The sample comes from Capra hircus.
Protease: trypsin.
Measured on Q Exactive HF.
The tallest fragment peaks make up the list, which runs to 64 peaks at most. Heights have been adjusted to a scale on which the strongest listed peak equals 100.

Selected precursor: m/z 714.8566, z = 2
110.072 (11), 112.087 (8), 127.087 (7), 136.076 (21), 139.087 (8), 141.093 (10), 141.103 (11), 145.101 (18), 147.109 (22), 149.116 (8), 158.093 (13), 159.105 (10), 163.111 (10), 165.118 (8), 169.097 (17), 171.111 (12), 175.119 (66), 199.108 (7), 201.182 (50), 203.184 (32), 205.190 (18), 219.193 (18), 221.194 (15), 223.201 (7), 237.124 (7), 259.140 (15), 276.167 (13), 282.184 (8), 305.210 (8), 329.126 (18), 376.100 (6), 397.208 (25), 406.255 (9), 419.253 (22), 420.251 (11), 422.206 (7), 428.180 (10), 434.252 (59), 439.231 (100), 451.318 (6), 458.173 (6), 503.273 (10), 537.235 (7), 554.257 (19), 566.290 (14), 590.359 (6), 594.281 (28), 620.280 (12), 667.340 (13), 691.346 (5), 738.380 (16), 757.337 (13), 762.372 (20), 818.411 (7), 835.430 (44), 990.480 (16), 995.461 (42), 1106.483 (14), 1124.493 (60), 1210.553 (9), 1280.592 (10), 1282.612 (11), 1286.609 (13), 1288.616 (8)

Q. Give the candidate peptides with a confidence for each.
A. [+304.2054]-EC[+57.0215]PAIDYTR (99%)

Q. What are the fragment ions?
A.
m/z 175.119: y1+
m/z 276.167: y2+
m/z 439.231: y3+
m/z 554.257: y4+
m/z 667.340: y5+
m/z 738.380: y6+
m/z 835.430: y7+
m/z 995.461: y8+
m/z 434.252: b1+
m/z 594.281: b2+
m/z 691.346: b3+
m/z 762.372: b4+
m/z 990.480: b6+
m/z 158.093: y1-NH3+
m/z 259.140: y2-NH3+
m/z 422.206: y3-NH3+
m/z 537.235: y4-NH3+
m/z 818.411: y7-NH3+
m/z 406.255: a1+
m/z 566.290: a2+
m/z 141.103: PA-CO internal
m/z 169.097: PA internal
m/z 329.126: C[+57.0215]PA internal
m/z 397.208: PAID internal
m/z 112.087: immonium R-NH3
m/z 136.076: immonium Y
m/z 305.210: intact tag

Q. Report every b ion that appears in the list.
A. b1, b2, b3, b4 and b6.

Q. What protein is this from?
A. MOB-like protein phocein (A0A8C2NP34), residues 145 to 153 (not unique: other genes encoding it, 3).